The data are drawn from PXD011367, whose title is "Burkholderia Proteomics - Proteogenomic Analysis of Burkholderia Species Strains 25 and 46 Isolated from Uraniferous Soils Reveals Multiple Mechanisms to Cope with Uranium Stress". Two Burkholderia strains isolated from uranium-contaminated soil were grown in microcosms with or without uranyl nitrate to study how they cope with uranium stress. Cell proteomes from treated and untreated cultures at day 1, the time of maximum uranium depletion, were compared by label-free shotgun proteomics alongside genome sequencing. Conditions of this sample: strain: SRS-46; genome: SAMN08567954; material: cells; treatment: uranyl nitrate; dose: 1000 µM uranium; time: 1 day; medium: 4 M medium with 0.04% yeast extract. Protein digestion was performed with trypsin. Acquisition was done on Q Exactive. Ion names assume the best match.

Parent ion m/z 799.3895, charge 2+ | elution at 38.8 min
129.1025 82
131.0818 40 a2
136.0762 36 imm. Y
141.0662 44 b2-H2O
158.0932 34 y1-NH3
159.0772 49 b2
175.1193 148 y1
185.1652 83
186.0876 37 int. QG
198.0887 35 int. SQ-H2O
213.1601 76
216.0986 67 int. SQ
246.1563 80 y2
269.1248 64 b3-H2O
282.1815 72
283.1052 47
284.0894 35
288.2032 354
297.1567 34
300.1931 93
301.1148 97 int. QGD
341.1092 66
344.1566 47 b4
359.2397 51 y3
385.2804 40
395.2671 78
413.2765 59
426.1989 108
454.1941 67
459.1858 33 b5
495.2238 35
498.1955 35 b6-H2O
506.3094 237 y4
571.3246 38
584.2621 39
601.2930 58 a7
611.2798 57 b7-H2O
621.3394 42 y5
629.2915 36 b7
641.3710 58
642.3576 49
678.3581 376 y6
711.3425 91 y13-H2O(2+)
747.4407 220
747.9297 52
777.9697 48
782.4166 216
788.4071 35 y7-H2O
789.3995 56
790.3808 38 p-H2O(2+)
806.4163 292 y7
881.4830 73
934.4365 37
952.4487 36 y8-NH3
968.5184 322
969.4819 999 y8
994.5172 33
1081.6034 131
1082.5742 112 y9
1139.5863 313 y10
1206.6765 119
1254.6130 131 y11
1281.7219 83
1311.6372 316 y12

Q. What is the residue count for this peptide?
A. 15 residues in total.

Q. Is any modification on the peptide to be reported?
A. None.

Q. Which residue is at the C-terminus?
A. Arginine, symbol R.

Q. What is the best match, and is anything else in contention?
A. ASQGDGIYQGDFLAR [near certain, 99%]

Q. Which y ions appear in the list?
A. y1, y2, y3, y4, y5, y6, y7, y8, y9, y10, y11 and y12.

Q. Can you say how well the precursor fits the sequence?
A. Taking 799.3839 as the calculated m/z, the error equals +7.0 ppm.

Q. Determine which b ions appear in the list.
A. b2, b4, b5 and b7.